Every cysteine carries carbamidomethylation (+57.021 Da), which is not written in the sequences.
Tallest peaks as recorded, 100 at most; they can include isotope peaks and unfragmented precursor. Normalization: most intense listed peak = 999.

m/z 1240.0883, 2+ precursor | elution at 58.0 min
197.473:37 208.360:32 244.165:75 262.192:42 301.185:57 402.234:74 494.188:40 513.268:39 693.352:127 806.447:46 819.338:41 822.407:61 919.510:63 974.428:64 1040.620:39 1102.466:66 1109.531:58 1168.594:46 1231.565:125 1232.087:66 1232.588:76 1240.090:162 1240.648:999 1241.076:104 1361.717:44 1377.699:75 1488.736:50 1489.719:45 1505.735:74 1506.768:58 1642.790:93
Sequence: NTDYTELHQQNTDLIYQTGPK
P(correct): 0.99
Runners-up: none in contention
Chemical formula: C107H163N29O39; Theoretical neutral mass: 2478.1663 Da; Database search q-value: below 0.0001; From protein: Golgin subfamily A member 5 (GOLGA5, Q8TBA6); Order not shown by the fragments: N1-Y4, T5-L7, Q10-D13, Y16-Q17, P20-K21
Annotated peaks: y2 (244.165), y3 (301.185), y4 (402.234), b4 (494.188), y5-NH3 (513.268), y6 (693.352), y7 (806.447), b7-H2O (819.338), y8 (919.510), b8 (974.428), b9 (1102.466), parent-NH3++ (1231.565), parent++ (1240.090), y12 (1377.699), y13-NH3 (1488.736), y13 (1505.735), y14 (1642.790)

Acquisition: Material from Homo sapiens was analysed. The digestion used trypsin. The measurements were made on Orbitrap Fusion Lumos.